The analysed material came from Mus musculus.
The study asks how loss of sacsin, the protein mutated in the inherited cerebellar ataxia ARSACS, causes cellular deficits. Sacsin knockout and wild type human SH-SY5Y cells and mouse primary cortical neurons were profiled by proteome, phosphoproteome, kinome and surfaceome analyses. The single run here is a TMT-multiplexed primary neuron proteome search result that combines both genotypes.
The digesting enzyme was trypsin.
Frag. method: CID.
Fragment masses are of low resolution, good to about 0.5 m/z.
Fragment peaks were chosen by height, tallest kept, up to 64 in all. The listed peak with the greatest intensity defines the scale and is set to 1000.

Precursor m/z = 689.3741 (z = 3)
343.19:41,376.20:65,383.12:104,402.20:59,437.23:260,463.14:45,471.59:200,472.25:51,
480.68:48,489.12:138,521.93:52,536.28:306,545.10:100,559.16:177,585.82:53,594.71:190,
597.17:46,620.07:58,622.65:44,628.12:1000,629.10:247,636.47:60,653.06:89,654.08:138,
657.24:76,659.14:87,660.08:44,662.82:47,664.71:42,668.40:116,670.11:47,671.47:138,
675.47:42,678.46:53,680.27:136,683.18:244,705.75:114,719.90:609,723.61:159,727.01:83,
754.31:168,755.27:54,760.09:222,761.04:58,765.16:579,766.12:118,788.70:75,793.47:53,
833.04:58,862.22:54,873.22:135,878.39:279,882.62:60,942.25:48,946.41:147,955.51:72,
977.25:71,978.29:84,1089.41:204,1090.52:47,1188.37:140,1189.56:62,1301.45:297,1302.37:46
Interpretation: (tmt)-ITDSNISEVLHPEVQR - 99%
Calculated monoisotopic mass: 2065.1007 Da | Precursor error: -0.1 ppm | Bond coverage: 9 of 15 | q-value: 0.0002 | From protein: Protein AMN1 homolog (Amn1, B8JKV0) | Measured neutral mass: 2065.100 Da
What each peak is: [(343.19, "b1"), (383.12, "y6++"), (437.23, "b6++"), (489.12, "y8++"), (536.28, "b8-H2O++"), (559.16, "b3"), (594.71, "b9++"), (597.17, "y10++"), (628.12, "y5"), (629.10, "y5 iso1"), (654.08, "y11++"), (683.18, "p-H2O+++"), (719.90, "b11++"), (754.31, "y13++"), (765.16, "y6"), (766.12, "y6 iso1"), (862.22, "y15++"), (873.22, "b6 or b14-H2O++"), (878.39, "y7"), (942.25, "b7-H2O"), (946.41, "b15++"), (977.25, "y8"), (1089.41, "b8"), (1090.52, "b8 iso1"), (1188.37, "b9"), (1189.56, "b9 iso1"), (1301.45, "b10"), (1302.37, "b10 iso1")]